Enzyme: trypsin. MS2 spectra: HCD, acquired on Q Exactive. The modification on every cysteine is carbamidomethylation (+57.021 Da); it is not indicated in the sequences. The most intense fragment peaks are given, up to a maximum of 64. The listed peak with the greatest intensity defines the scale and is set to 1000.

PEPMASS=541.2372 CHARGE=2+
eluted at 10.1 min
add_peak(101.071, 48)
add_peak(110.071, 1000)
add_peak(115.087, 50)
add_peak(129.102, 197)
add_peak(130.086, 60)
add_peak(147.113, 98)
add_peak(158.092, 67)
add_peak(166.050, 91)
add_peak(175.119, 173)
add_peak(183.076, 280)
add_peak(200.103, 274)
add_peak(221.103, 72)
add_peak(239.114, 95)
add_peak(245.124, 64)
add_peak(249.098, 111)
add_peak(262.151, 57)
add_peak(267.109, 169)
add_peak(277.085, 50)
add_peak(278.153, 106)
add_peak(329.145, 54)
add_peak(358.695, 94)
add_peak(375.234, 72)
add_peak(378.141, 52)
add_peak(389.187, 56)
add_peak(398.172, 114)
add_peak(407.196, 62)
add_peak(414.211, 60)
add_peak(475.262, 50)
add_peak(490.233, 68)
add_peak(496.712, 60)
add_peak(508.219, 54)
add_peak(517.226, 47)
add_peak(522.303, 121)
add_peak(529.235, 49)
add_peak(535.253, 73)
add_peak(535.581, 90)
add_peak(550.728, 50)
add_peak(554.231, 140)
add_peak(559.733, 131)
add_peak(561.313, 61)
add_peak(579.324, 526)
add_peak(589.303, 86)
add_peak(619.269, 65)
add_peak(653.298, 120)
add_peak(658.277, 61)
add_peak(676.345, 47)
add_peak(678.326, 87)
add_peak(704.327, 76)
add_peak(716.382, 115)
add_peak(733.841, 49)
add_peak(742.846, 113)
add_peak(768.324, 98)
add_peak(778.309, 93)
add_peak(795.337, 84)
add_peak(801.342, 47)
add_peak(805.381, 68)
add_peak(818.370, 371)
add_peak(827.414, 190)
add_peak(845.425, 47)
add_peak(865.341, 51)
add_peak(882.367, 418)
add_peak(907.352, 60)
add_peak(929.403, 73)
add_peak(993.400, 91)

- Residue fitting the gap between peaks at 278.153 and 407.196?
  Between the peaks lies a gap of 129.043, matching glutamate (E), for which the residue mass is 129.043.

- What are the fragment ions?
  y(1) +K (147.113), y(2) +M (278.153), y(3) +E (407.196), y(4) +M(ox) (554.231), y(5) +V (653.298), y(6) +D (768.324), y(7) +N (882.367), b(2) +AQ (200.103), y(1)-H2O (129.102), y(1)-NH3 (130.086), y(3)-H2O (389.187), y(4)-CH4SO (490.233), y(5)-CH4SO (589.303), y(6)-CH4SO (704.327), y(7)-CH4SO (818.370), y(7)-NH3 (865.341), y(8)-NH3 (993.400), y(8)-H2O 2+ (496.712), b(2)-NH3 (183.076), internal NDV (329.145), imm(Q) (101.071)

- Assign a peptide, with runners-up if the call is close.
  AQNDVM(ox)EMK (confident, 99%)

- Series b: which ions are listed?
  b2.

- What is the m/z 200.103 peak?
  What appears at m/z 200.103 is b(2), namely the first 2 residues (AQ), charge 1+.